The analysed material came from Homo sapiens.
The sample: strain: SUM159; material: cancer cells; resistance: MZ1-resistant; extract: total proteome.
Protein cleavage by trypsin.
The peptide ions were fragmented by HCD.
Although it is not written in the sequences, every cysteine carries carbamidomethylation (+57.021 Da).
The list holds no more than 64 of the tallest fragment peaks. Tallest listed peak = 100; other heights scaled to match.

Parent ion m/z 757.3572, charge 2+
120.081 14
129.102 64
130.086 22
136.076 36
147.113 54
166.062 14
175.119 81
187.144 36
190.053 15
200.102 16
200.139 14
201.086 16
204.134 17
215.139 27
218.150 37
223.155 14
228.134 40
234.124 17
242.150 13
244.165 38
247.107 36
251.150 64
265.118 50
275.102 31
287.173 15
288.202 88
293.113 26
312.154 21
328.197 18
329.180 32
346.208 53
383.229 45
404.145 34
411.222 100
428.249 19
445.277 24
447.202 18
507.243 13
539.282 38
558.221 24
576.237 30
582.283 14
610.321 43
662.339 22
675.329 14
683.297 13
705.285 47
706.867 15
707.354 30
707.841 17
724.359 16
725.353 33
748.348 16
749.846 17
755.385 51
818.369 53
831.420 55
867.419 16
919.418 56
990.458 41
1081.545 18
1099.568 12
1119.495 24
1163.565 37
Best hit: [Carbamyl]-M[Oxidation]HNQIPQVTSDGK (low, 40%)
Neutral mass: 1512.700 Da
Matched peaks: {"y(1)-18": 129.102, "y(1)-17": 130.086, "y(1)": 147.113, "y(2)": 204.134, "y(5)": 507.243, "y(12)(2+)": 662.339, "b(5)": 683.297, "precursor-18(2+)": 748.348, "y(8)": 831.420, "b(8)-17": 990.458}